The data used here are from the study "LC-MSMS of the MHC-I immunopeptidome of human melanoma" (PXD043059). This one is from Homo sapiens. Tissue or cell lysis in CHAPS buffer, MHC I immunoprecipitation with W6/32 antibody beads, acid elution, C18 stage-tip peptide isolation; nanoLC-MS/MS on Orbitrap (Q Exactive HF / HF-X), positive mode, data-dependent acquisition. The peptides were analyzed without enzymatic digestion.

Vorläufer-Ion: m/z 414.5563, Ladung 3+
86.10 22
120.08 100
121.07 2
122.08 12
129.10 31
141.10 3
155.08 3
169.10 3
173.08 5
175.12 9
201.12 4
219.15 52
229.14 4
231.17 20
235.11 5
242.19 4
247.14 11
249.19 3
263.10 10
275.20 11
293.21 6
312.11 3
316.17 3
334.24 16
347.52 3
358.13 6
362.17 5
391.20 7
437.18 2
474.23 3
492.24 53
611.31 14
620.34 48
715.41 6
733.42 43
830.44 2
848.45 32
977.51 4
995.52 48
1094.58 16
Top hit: FVFDIKTSER [99%]
Mods: none
Monoisotopic mass: 1240.6452 Da
Error: +1.5 ppm
Matched intensity: 76%
Cleavages seen: 8 of 9
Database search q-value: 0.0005
Protein: GRB2-associated-binding protein 2 (GAB2, Q9UQC2)
Species: Homo sapiens
Order taken from the database: S8-E9
Peak annotations:
86.10 22 "imm(L/I)"
120.08 100 "imm(F)"
121.07 2 "unknown"
122.08 12 "unknown"
129.10 31 "unknown"
141.10 3 "unknown"
155.08 3 "unknown"
169.10 3 "unknown"
173.08 5 "unknown"
175.12 9 "y1"
201.12 4 "unknown"
219.15 52 "a2"
229.14 4 "unknown"
231.17 20 "unknown"
235.11 5 "int FD-CO"
242.19 4 "int IK"
247.14 11 "b2"
249.19 3 "unknown"
263.10 10 "int FD"
275.20 11 "unknown"
293.21 6 "unknown"
312.11 3 "unknown"
316.17 3 "unknown"
334.24 16 "unknown"
347.52 3 "unknown"
358.13 6 "unknown"
362.17 5 "int VFD"
391.20 7 "y3"
437.18 2 "unknown"
474.23 3 "y4-H2O"
492.24 53 "y4"
611.31 14 "unknown"
620.34 48 "y5"
715.41 6 "y6-H2O"
733.42 43 "y6"
830.44 2 "y7-H2O"
848.45 32 "y7"
977.51 4 "y8-H2O"
995.52 48 "y8"
1094.58 16 "y9"